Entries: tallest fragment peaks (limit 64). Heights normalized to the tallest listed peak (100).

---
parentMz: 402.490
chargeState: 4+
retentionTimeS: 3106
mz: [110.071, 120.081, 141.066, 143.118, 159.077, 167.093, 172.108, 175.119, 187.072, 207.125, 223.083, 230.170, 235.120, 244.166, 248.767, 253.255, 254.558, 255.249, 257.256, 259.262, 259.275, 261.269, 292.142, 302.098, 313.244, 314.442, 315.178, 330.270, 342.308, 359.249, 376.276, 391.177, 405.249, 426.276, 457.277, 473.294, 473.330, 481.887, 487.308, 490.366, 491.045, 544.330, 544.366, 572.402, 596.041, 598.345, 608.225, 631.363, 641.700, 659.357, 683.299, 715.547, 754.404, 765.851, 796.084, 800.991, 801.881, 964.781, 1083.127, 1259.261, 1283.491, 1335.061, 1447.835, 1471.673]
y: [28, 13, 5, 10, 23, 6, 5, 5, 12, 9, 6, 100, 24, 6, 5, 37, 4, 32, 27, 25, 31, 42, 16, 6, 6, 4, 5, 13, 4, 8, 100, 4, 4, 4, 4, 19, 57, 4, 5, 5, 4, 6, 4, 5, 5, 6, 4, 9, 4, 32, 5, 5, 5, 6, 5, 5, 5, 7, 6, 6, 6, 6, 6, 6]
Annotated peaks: y1+ +K[+229.1629] 376.28, y2+ +P 473.33, y3+ +A 544.37, b2+ +DA 187.07, b3+ +D 302.10, b4+ +K[+229.1629] 659.36, y1-NH3+ 359.25, a2+ 159.08, a4+ 631.36, internal PHG 292.14, internal ADK[+229.1629] 544.33, immonium H 110.07, tag ion 230.17
Proposed peptide: DADK[+229.1629]PHGIAPK[+229.1629]
ID confidence: 0.99
Lower-ranked matches: none
Modified residues: a TMT 6/10/11-plex tag on K4 and a TMT 6/10/11-plex tag on K11; Molecular formula: C66[13C]8H121N17[15N]2O20; Monoisotopic mass: 1605.9244 Da; Share of listed intensity explained: 45%; Cleavages seen: 6 of 10; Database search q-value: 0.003; Protein: Allograft inflammatory factor-1 (A0A0C5PIV4); Protein positions: 135-145; Protein's organism: Mytilus galloprovincialis; Neutral mass: 1605.931 Da; Residues whose order the peaks leave open: D1-A2, P5-I8

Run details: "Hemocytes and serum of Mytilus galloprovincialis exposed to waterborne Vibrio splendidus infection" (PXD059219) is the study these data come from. The sample was taken from Mytilus galloprovincialis. Sample conditions: run type: fraction series; material: hemocytes; tmt mix: 5 control and 5 Vibrio splendidus infected pools; fraction: high pH fraction 4. Proteolysis: trypsin. Source instrument: LTQ Orbitrap Elite.